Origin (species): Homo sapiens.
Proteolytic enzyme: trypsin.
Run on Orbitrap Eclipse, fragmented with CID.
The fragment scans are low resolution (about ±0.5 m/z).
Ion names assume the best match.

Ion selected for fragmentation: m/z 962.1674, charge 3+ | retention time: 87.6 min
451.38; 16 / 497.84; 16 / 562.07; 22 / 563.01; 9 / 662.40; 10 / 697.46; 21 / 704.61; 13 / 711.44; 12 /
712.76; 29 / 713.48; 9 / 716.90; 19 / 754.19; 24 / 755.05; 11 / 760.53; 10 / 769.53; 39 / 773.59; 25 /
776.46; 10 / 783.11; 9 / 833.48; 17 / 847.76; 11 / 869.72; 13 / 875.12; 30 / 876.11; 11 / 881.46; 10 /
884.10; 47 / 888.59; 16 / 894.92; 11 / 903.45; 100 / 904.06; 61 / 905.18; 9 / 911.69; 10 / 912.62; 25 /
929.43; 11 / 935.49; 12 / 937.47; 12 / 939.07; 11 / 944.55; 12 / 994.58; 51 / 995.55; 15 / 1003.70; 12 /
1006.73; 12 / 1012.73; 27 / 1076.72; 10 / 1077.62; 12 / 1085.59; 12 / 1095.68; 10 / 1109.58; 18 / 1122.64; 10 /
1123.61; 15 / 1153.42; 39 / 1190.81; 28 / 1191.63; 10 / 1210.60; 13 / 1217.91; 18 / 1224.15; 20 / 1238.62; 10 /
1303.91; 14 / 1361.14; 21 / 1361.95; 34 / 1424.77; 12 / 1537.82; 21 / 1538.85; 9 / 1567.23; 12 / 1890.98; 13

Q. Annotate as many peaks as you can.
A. y(1) (451.38) | y(3) (697.46) | y(6) (994.58) | y(6)^2 (497.84) | y(7) (1109.58) | y(8) (1210.60) | y(13)^2 (904.06) | b(3) (662.40) | b(4) (776.46) | b(5) (833.48) | b(7) (1077.62) | b(8) (1190.81) | b(10)^2 (716.90) | b(11)^2 (773.59) | b(13)^2 (888.59) | b(14) (1890.98) | b(17)-H2O^2 (1085.59) | y(6) M+1 (995.55) | b(8) M+1 (1191.63)

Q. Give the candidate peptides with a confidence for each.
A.
1) [+304.2071]-EDLNGPFLNQLETDPSLDMK[+304.2071]	very strong

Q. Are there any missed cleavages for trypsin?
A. No missed sites.